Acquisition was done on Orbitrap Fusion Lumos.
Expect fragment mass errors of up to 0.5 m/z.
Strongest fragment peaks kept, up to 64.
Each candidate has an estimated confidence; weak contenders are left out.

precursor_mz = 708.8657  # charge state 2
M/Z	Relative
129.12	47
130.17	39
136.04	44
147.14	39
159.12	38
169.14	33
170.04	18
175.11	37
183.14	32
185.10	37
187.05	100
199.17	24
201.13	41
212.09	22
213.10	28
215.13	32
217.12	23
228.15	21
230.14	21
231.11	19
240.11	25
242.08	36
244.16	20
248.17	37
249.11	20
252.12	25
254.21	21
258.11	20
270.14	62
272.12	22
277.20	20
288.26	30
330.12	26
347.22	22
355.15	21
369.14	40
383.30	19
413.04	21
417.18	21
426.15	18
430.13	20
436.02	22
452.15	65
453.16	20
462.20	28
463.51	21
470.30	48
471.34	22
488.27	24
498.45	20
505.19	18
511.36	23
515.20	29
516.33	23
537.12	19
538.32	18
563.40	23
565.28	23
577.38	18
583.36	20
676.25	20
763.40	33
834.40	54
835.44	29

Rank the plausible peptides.
[Gln->pyro-Glu]-QAGETIASLTDVTK
ID confidence: 99%

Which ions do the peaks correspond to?
y1 at 147.14, y2 at 248.17, y3 at 347.22, y4 at 462.20, y5 at 563.40, y6 at 676.25, y7 at 763.40, y8 at 834.40, b2 at 183.14, b3 at 240.11, b4 at 369.14, b5 at 470.30, b6 at 583.36, y1-H2O at 129.12, y2-H2O at 230.14, b5-H2O at 452.15, b6-H2O at 565.28, a3 at 212.09, y8 iso1 at 835.44

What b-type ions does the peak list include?
b2, b3, b4, b5 and b6.

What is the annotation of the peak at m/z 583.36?
At m/z 583.36 the ion is b6, which denotes the first 6 residues (QAGETI), charge 1+.

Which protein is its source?
Alpha-catulin (Ctnnal1, O88327), residues 108 to 121.

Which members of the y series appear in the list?
y1, y2, y3, y4, y5, y6, y7 and y8.